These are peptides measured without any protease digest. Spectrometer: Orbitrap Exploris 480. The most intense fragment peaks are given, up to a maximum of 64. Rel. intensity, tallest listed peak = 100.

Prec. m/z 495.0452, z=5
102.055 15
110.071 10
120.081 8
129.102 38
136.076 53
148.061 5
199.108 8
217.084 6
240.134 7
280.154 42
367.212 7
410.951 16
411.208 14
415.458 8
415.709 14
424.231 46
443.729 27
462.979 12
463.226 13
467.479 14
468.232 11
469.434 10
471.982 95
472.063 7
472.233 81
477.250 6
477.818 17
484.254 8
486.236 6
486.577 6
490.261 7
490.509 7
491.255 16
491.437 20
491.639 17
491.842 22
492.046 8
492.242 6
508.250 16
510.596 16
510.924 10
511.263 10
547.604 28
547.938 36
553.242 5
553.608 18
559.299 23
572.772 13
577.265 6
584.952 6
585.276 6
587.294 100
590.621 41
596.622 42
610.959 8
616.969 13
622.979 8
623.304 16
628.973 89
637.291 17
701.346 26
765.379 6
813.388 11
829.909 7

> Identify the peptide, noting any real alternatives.
1) (pyro)-QVRGYPEEKKEEEGSANRRPE - 0.99

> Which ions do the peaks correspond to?
102.055  imm. E
136.076  imm. Y
148.061  y1+
367.212  b3+
424.231  b4+
443.729  y8++
486.236  b12+++
491.437  parent-H2O^5
491.639  parent-NH3^5
491.842  parent-NH3^5 iso1
492.046  parent-NH3^5 iso2
492.242  parent-NH3^5 iso3
508.250  y9++
510.596  y13+++
553.608  y14+++
559.299  a5+
572.772  y10++
577.265  b15+++
587.294  b5+
596.622  y15+++
628.973  y16+++
637.291  y11++
701.346  y12++
765.379  y13++
813.388  b7+
829.909  y14++

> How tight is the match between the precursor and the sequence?
We calculate m/z 495.0440, so the error is +2.4 ppm.

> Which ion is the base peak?
The ion observed at m/z 587.294 is b5+. It represents the first 5 residues (QVRGY), charge 1+.

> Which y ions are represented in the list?
y1, y8, y9, y10, y11, y12, y13, y14, y15 and y16.